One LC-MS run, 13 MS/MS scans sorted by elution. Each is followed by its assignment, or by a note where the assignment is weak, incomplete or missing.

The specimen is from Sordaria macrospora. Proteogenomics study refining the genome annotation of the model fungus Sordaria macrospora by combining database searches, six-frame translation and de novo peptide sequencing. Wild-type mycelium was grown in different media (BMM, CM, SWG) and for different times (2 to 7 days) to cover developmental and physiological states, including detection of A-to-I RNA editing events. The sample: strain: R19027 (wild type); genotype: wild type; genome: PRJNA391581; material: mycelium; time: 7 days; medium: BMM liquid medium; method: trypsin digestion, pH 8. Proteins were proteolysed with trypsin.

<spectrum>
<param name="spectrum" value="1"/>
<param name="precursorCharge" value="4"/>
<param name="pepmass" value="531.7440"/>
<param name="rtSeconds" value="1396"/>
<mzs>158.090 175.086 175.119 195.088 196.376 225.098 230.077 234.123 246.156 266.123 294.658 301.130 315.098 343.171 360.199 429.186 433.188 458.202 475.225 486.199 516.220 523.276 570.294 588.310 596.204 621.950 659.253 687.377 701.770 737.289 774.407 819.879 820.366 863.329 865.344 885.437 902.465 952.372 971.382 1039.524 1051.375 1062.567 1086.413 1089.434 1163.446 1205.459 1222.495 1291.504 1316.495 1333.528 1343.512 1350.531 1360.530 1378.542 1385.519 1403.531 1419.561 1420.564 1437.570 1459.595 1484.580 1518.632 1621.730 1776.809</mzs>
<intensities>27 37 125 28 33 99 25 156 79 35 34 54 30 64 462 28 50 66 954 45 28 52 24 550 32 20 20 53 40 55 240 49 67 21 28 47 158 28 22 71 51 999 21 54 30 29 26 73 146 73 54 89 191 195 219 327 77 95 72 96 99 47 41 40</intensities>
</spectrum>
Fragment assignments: 175.119 = y1 +R; 246.156 = y2 +A; 360.199 = y3 +N; 475.225 = y4 +D; 588.310 = y5 +I; 294.658 = y5^2; 687.377 = y6 +V; 774.407 = y7 +S; 902.465 = y8 +Q; 1039.524 = y9 +H; 819.879 = y14^2; 1222.495 = b10; 1350.531 = b11 +Q; 1437.570 = b12 +S; 158.090 = y1-17; 343.171 = y3-17; 458.202 = y4-17; 570.294 = y5-18; 885.437 = y8-17; 1621.730 = y14-17; 1205.459 = b10-17; 1333.528 = b11-17; 1419.561 = b12-18; 1420.564 = b12-17; 1518.632 = b13-18; 234.123 = a2; 195.088 = int. HG; 225.098 = int. SH; 230.077 = int. DN; 266.123 = int. HQ; 301.130 = int. YH; 429.186 = int. YHQ; 516.220 = int. YHQS
Ranking:
1. NFSHGSYEYHQSVIDNAR (firm, 99%)

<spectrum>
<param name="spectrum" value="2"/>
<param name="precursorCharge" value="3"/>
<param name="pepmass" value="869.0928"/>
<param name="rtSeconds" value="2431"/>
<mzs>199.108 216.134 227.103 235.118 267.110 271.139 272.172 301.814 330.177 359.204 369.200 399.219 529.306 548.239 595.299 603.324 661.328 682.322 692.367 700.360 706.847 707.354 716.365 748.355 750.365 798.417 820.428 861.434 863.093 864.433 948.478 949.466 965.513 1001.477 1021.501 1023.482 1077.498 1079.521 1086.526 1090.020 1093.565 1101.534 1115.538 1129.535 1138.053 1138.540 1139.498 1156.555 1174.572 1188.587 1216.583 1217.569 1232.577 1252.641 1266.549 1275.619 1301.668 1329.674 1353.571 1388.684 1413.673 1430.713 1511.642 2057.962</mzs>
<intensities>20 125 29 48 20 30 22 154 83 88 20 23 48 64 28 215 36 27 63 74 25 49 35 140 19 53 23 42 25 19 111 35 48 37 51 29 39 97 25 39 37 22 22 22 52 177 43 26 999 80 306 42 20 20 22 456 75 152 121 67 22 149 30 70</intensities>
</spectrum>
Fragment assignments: 548.239 = y5; 661.328 = y6 +I; 748.355 = y7 +S; 861.434 = y8 +L; 948.478 = y9 +S; 1077.498 = y10 +E; 1174.572 = y11 +P; 1275.619 = y12 +T; 1388.684 = y13 +I; 1138.053 = y20^2; 216.134 = b2 +SK; 330.177 = b3 +N; 750.365 = b6 +PHW; 1079.521 = b9 +TVE; 1216.583 = b10 +H; 1329.674 = b11 +I; 1430.713 = b12 +T; 1156.555 = y11-18; 1129.535 = y20-17^2; 199.108 = b2-17; 1413.673 = b12-17; 706.847 = b12-18^2; 707.354 = b12-17^2; 1188.587 = a10; 1301.668 = a11; 863.093 = p-17^3; 227.103 = int. PE; 235.118 = int. PH; 267.110 = int. EH
Ranking:
1. SKNPHWTVEHITPESLSISNGDR selected as M+1 (tentative, 60%)
2. something else (tentative, 40%)

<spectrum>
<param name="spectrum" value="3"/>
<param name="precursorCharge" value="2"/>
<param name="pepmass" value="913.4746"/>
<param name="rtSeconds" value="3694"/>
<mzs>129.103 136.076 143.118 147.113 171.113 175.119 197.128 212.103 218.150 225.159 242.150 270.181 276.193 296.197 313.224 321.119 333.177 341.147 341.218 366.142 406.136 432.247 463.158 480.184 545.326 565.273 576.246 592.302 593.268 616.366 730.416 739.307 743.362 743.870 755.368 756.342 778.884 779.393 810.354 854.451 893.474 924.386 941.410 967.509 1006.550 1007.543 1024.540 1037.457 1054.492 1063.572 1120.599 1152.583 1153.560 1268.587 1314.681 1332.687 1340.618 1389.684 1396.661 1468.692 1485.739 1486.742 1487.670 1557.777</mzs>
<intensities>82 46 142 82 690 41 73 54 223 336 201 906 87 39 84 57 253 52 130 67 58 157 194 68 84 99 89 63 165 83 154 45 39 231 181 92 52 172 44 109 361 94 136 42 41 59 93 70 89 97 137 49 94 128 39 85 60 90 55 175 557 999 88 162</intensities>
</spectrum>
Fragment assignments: 147.113 = y1 +K; 218.150 = y2 +A; 333.177 = y3 +D; 432.247 = y4 +V; 545.326 = y5 +L; 616.366 = y6 +A; 730.416 = y7 +N; 893.474 = y8 +Y; 1006.550 = y9 +I; 1063.572 = y10 +G; 1120.599 = y11 +G; 1485.739 = y15; 743.362 = y15^2; 778.884 = y16^2 +A; 171.113 = b2 +VA; 270.181 = b3 +V; 341.218 = b4 +A; 592.302 = b7 +PD[-18.0106]G; 129.103 = y1-18; 1468.692 = y15-17; 143.118 = a2; 313.224 = a4; 242.150 = int. AVA; 366.142 = int. PD[-18.0106]GN; 480.184 = int. PD[-18.0106]GNGG; 136.076 = immonium Y; 1486.742 = y15+i
Ranking:
1. VAVAPD[-18.0106]GNGGIYNALVDAK (good, 85%)
2. something else (speculative, 15%)

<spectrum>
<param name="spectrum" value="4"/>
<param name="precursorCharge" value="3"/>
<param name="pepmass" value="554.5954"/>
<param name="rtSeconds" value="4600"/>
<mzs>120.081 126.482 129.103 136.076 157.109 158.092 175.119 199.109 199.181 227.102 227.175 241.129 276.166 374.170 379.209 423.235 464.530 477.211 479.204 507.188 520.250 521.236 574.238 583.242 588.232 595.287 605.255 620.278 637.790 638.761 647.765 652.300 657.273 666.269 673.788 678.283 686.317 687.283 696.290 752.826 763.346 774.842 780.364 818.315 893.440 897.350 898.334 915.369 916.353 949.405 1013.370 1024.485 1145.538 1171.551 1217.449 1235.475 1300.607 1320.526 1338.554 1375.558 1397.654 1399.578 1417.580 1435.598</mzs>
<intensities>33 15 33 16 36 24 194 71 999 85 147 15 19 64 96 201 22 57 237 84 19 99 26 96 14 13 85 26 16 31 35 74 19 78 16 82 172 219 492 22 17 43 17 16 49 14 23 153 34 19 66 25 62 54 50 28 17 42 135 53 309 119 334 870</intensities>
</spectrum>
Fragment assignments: 175.119 = y1 +R; 276.166 = y2 +T; 423.235 = y3 +F; 595.287 = y5 +GD; 652.300 = y6 +G; 780.364 = y7 +Q; 893.440 = y8 +L; 1024.485 = y9 +M; 1171.551 = y10 +F; 1338.554 = y11 +E[+37.9469]; 1435.598 = y12 +P; 479.204 = y12^3; 774.842 = y13^2 +I; 227.175 = b2 +II; 157.109 = y1-18; 158.092 = y1-17; 520.250 = y4-18; 521.236 = y4-17; 1320.526 = y11-18; 1417.580 = y12-18; 620.278 = b5-18; 199.181 = a2; 120.081 = immonium F
Ranking:
1. IIPEFMLQGGDFTR and a calcium ion in place of two protons (+37.947 Da), position not fixed by the fragments (good, 90%)

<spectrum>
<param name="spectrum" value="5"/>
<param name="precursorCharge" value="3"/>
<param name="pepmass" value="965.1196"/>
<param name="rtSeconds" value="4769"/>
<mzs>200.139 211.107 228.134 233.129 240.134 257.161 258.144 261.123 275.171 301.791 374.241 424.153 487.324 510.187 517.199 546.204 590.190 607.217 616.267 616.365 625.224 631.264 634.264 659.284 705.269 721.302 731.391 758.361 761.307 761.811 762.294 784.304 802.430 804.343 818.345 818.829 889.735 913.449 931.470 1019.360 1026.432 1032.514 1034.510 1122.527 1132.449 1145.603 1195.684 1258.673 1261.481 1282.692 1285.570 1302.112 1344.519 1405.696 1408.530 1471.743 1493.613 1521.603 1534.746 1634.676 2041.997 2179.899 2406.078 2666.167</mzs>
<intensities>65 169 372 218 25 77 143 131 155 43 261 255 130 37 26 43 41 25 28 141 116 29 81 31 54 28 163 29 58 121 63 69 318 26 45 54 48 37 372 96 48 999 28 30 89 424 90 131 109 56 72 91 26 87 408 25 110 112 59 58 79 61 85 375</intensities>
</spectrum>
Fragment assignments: 275.171 = y2 +QK; 374.241 = y3 +V; 487.324 = y4 +I; 616.365 = y5 +E; 731.391 = y6 +D; 802.430 = y7 +A; 931.470 = y8 +E; 1032.514 = y9 +T; 1145.603 = y10 +L; 1258.673 = y11 +I; 1534.746 = y13 +EM[+15.9949]; 2041.997 = y17; 2406.078 = y20 +M[+31.9898]SN; 2666.167 = y22 +PY; 228.134 = b2 +IN; 818.345 = b13^2; 257.161 = y2-18; 258.144 = y2-17; 913.449 = y8-18; 211.107 = b2-17; 634.264 = b5-17; 200.139 = a2; 233.129 = int. PY-28; 261.123 = int. PY; 424.153 = int. PYM[+31.9898]; 625.224 = int. PYM[+31.9898]SN
Ranking:
1. INPYM[+31.9898]SNPC[+57.0215]HIEM[+15.9949]ILTEADEIVQK (good, 85%)
2. something else (speculative, 15%)

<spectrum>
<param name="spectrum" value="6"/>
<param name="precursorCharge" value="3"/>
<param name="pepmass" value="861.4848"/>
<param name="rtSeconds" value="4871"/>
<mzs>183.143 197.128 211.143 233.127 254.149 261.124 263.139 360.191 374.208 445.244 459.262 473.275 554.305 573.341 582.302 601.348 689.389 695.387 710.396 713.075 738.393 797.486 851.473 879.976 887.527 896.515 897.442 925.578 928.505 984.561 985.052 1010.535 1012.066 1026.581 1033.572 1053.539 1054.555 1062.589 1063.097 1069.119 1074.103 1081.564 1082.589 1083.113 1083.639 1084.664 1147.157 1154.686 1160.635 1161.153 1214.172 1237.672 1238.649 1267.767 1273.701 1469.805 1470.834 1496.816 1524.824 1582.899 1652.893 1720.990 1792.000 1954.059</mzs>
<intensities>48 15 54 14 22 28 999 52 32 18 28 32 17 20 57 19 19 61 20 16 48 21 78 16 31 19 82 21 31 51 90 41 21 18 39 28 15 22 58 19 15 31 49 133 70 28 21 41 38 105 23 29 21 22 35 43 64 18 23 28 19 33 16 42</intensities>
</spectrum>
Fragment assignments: 263.139 = y2 +PF; 459.262 = y4 +PV; 254.149 = b3 +GVP; 738.393 = b7; 851.473 = b8 +I; 1053.539 = b10 +SD; 1237.672 = b12 +LA; 1062.589 = b20^2; 1160.635 = b22^2 +PV; 710.396 = a7; 360.191 = int. PYV; 374.208 = int. PLY; 445.244 = int. PLYA; 473.275 = int. VPLY; 582.302 = int. PLYAH; 695.387 = int. PLYAHI
Ranking:
1. GVPLYAHISDLAGTKKPYVLPVPF (fair, 80%)
2. something else (speculative, 20%)

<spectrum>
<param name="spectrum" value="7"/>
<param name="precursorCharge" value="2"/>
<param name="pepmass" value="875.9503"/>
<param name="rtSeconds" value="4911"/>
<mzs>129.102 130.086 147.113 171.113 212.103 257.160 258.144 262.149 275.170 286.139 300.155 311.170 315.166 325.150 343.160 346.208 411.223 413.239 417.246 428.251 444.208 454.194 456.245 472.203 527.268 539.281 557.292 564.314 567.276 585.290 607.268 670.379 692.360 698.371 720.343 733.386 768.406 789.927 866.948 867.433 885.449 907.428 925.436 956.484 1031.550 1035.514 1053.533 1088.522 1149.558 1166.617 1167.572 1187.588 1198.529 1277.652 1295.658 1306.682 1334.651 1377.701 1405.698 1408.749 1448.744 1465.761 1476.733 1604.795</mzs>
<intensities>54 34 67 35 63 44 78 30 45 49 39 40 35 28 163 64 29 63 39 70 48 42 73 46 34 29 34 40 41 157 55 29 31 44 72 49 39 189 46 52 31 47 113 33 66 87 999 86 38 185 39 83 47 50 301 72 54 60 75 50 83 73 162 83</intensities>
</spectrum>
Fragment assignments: 147.113 = y1 +K; 275.170 = y2 +Q; 346.208 = y3 +A; 417.246 = y4 +A; 564.314 = y5 +F; 885.449 = y8 +AE[+21.9819]V; 956.484 = y9 +A; 1053.533 = y10 +P; 527.268 = y10^2; 1166.617 = y11 +I; 1295.658 = y12 +E; 1408.749 = y13 +I; 1465.761 = y14 +G; 733.386 = y14^2; 789.927 = y15^2 +L; 286.139 = b3 +GDL; 343.160 = b4 +G; 456.245 = b5 +I; 585.290 = b6 +E; 698.371 = b7 +I; 1088.522 = b11; 1187.588 = b12 +V; 1334.651 = b13 +F; 1405.698 = b14 +A; 1476.733 = b15 +A; 1604.795 = b16 +Q; 129.102 = y1-18; 130.086 = y1-17; 257.160 = y2-18; 1035.514 = y10-18; 1277.652 = y12-18; 1448.744 = y14-17; 325.150 = b4-18; 567.276 = b6-18; 258.144 = a3; 315.166 = a4; 428.251 = a5; 557.292 = a6; 670.379 = a7; 1377.701 = a14; 866.948 = p-18^2; 867.433 = p-17^2; 171.113 = int. LG; 300.155 = int. GIE; 411.223 = int. EIPA; 413.239 = int. LGIE
Ranking:
1. GDLGIEIPAAEVFAAQK plus a sodium ion in place of a proton (+21.982 Da), site not determined (good, 90%)

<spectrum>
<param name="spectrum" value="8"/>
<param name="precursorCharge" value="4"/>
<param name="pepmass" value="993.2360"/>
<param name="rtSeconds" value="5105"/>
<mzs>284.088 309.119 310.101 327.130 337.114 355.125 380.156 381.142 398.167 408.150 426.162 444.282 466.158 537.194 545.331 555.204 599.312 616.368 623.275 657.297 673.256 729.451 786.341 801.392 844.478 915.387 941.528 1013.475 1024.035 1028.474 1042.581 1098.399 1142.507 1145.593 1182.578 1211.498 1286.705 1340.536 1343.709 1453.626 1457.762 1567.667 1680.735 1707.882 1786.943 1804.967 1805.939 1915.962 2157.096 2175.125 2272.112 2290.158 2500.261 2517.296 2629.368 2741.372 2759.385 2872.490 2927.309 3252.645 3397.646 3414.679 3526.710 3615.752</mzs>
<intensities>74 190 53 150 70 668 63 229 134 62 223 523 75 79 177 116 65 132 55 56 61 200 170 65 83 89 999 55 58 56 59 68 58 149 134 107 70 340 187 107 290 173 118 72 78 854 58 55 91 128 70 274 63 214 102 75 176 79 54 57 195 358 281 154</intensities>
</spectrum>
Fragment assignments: 444.282 = y4; 545.331 = y5 +T; 616.368 = y6 +A; 729.451 = y7 +L; 844.478 = y8 +D; 941.528 = y9 +P; 1042.581 = y10 +T; 1286.705 = y12 +PF; 1343.709 = y13 +G; 1457.762 = y14 +N; 1707.882 = y16 +HI; 1804.967 = y17 +P; 1024.035 = y19^2 +LE; 2290.158 = y21 +NE; 1145.593 = y21^2; 2517.296 = y23 +NL; 2759.385 = y25 +EI; 2872.490 = y26 +I; 3252.645 = y29 +DQH; 3615.752 = y32 +AEY; 355.125 = b4; 426.162 = b5 +A; 555.204 = b6 +E; 1098.399 = b10; 1211.498 = b11 +I; 1340.536 = b12 +E; 1453.626 = b13 +I; 1567.667 = b14 +N; 1680.735 = b15 +L; 1786.943 = y17-18; 1915.962 = y18-18; 2500.261 = y23-17; 2741.372 = y25-18; 3397.646 = y30-18; 337.114 = b4-18; 408.150 = b5-18; 537.194 = b6-18; 327.130 = a4; 398.167 = a5; 284.088 = int. D[-18.0106]EG
Ranking:
1. AD[-18.0106]EGAEYDQHIEINLNELEPHINGPFTPDLATPISK (fair, 75%)
2. ADE[-18.0106]GAEYDQHIEINLNELEPHINGPFTPDLATPISK (speculative, 10%)
3. something else (speculative, 15%)

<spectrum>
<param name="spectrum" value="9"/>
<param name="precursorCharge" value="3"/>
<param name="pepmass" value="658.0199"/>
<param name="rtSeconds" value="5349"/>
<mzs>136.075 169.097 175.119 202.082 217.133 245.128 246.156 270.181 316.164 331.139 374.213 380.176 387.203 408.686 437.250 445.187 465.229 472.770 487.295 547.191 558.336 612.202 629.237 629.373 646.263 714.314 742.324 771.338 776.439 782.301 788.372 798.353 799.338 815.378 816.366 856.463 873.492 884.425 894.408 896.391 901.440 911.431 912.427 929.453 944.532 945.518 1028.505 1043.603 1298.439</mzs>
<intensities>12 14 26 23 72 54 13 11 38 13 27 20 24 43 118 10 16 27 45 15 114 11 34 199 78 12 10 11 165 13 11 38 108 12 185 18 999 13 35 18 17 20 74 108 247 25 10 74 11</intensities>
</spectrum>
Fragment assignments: 175.119 = y1 +R; 246.156 = y2 +A; 374.213 = y3 +Q; 487.295 = y4 +L; 558.336 = y5 +A; 629.373 = y6 +A; 776.439 = y7 +F; 873.492 = y8 +P; 437.250 = y8^2; 944.532 = y9 +A; 472.770 = y9^2; 1043.603 = y10 +V; 202.082 = b2 +NS; 547.191 = b5 +NC[+57.0215]A; 646.263 = b6 +V; 816.366 = b8 +IG; 929.453 = b9 +L; 1028.505 = b10 +V; 856.463 = y8-17; 629.237 = b6-17; 742.324 = b7-17; 798.353 = b8-18; 799.338 = b8-17; 911.431 = b9-18; 912.427 = b9-17; 788.372 = a8; 169.097 = int. AP; 217.133 = int. PF-28; 245.128 = int. PF; 270.181 = int. VIG; 316.164 = int. APF; 387.203 = int. APFA; 445.187 = int. NC[+57.0215]AV
Ranking:
1. NSNC[+57.0215]AVIGLVAPFAALQAR (firm, 99%)

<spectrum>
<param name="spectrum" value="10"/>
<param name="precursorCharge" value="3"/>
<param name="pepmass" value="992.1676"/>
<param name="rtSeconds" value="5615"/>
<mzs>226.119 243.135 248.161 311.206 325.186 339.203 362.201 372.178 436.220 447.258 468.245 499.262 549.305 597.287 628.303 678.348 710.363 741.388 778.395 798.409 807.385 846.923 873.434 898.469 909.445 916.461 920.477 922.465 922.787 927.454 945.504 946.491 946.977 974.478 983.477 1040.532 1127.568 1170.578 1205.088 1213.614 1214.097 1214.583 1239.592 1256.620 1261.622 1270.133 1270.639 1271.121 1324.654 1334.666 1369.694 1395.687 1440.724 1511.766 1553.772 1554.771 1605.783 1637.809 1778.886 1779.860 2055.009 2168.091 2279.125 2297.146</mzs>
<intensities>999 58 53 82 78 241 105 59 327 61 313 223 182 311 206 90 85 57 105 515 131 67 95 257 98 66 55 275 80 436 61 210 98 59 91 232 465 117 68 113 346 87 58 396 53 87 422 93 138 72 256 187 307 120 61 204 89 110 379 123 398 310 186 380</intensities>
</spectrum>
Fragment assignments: 248.161 = y2 +TK; 362.201 = y3 +N; 499.262 = y4 +H; 628.303 = y5 +E; 741.388 = y6 +L; 798.409 = y7 +G; 927.454 = y8 +E; 1040.532 = y9 +L; 1127.568 = y10 +S; 1256.620 = y11 +E; 1369.694 = y12 +L; 1440.724 = y13 +A; 1554.771 = y14 +N; 1778.886 = y16 +SH; 946.491 = y17^2 +I; 2055.009 = y18 +Y; 2168.091 = y19 +L; 2297.146 = y20 +E; 1213.614 = y21^2 +E; 1270.133 = y22^2 +L; 436.220 = b4; 549.305 = b5 +L; 678.348 = b6 +E; 807.385 = b7 +E; 920.477 = b8 +L; 1605.783 = b14; 909.445 = y8-18; 1239.592 = y11-17; 2279.125 = y20-18; 1205.088 = y21-17^2; 1261.622 = y22-17^2; 226.119 = int. PQ; 243.135 = int. LE; 325.186 = int. VPQ; 339.203 = int. PQL; 372.178 = int. LEE; 468.245 = int. PQLE; 597.287 = int. PQLEE
Ranking:
1. [-18.0106]-EVPQLEELYISHNALESLEGLEHNTK (fair, 70%)
2. something else (speculative, 30%)

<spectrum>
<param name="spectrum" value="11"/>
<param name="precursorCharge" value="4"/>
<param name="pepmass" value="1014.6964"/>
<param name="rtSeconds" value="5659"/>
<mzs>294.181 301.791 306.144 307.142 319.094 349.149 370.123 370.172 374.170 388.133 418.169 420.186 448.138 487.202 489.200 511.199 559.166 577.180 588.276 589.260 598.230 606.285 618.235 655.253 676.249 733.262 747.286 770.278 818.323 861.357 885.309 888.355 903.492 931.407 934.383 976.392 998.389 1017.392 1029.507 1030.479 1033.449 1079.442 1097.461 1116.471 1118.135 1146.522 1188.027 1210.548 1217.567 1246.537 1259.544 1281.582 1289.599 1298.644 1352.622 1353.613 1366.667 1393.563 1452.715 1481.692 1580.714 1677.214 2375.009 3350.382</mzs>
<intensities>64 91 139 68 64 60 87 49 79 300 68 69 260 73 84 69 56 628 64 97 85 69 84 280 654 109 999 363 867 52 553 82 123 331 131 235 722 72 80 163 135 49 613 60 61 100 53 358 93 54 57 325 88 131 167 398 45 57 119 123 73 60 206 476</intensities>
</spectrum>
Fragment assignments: none
Ranking: unidentified

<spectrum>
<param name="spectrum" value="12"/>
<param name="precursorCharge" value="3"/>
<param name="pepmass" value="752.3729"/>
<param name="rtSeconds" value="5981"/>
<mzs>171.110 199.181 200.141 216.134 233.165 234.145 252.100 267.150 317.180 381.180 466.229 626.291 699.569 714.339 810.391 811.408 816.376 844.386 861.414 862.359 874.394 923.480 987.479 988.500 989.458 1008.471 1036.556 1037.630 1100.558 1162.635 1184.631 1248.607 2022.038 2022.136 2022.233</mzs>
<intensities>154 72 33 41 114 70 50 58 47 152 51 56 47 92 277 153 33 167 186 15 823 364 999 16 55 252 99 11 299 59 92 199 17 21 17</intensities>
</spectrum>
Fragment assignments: 234.145 = y2 +SK; 381.180 = y3 +M[+15.9949]; 874.394 = y8; 987.479 = y9 +I; 1100.558 = y10 +L; 171.110 = b2 +AV; 714.339 = b8; 861.414 = b9 +F; 1008.471 = b10 +F; 216.134 = y2-18; 317.180 = y3-64; 810.391 = y8-64; 923.480 = y9-64; 1036.556 = y10-64; 844.386 = b9-17
Ranking:
1. AVANETGAFFFLIN[-17.0265]GPEIM[+15.9949]SK (speculative, 35%)
2. something else (fair, 65%)

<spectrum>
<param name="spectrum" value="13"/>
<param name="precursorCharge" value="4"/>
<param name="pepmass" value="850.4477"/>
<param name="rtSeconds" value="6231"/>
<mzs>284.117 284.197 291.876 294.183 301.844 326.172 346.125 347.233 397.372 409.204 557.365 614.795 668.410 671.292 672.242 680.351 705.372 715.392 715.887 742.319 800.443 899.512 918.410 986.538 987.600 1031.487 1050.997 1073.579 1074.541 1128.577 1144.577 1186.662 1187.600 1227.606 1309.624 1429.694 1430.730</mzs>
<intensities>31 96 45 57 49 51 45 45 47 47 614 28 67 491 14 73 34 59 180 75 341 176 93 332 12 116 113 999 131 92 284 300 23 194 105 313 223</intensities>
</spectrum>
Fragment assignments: 347.233 = y3 +TVK; 557.365 = y5 +PL; 800.443 = y7 +DQ; 899.512 = y8 +V; 986.538 = y9 +S; 1073.579 = y10 +S; 1186.662 = y11 +L; 918.410 = b8; 1031.487 = b9 +L; 1144.577 = b10 +I; 668.410 = y6-17; 1227.606 = b11-18; 614.795 = b11-17^2; 326.172 = int. PDL; 346.125 = int. TED
Ranking:
1. HTAEHLNN[+0.9840]LITLAPDLTEDLLSSVDQPLTVK (tentative, 50%)
2. HTAEHLN[+0.9840]NLITLAPDLTEDLLSSVDQPLTVK (speculative, 35%)
3. something else (speculative, 15%)